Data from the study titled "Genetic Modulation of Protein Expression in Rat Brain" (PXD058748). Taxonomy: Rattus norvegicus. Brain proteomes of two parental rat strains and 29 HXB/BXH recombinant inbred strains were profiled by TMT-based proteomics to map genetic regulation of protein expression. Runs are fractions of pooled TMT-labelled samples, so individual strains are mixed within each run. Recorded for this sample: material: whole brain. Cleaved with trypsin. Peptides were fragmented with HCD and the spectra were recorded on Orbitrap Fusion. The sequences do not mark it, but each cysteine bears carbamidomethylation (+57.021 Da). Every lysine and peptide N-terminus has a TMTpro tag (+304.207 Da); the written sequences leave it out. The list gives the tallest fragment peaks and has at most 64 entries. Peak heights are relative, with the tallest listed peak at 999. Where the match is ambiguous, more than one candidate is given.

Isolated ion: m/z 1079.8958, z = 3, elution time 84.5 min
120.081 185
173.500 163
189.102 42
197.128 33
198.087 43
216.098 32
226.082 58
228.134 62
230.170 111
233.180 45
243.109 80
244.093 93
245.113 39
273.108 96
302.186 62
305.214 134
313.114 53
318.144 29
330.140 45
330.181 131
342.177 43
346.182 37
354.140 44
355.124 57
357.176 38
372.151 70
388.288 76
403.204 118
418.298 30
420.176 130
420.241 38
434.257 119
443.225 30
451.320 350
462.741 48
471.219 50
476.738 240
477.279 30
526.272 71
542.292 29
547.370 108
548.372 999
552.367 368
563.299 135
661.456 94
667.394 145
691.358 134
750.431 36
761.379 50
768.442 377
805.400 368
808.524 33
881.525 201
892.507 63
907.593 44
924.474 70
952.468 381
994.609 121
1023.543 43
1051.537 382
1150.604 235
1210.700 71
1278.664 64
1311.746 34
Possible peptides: {"EEQNFVVQNEINNM[Oxidation]SFLITDTK": "high"}
Modified residues: oxidation on M14
Elemental formula: C129[13C]14H227N31[15N]4O47S
Calculated monoisotopic mass: 3236.6520 Da
Share of listed intensity explained: 58%
Cleavages seen: 14 of 21
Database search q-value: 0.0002
Species: Rattus norvegicus
Measured neutral mass: 3236.666 Da
Order taken from the database: N9-F16
Peaks accounted for: y(1) 451.320, y(2) 552.367, y(3) 667.394, y(4) 768.442, y(5) 881.525, y(6) 994.609, b(1) 434.257, b(2) 563.299, b(3) 691.358, b(4) 805.400, b(5) 952.468, b(6) 1051.537, b(7) 1150.604, b(8) 1278.664, y(4)-H2O 750.431, y(8)-H2O 1210.700, y(9)-CH4SO 1311.746, a(5) 924.474, a(6) 1023.543, int(NE-CO) 216.098, int(NE-H2O) 226.082, int(VQ) 228.134, int(QN) 243.109, int(NE) 244.093, int(VQN) 342.177, int(EQN-H2O) 354.140, int(NEI) 357.176, int(EQN) 372.151, int(VQNE) 471.219, F immonium 120.081, tag ion 305.214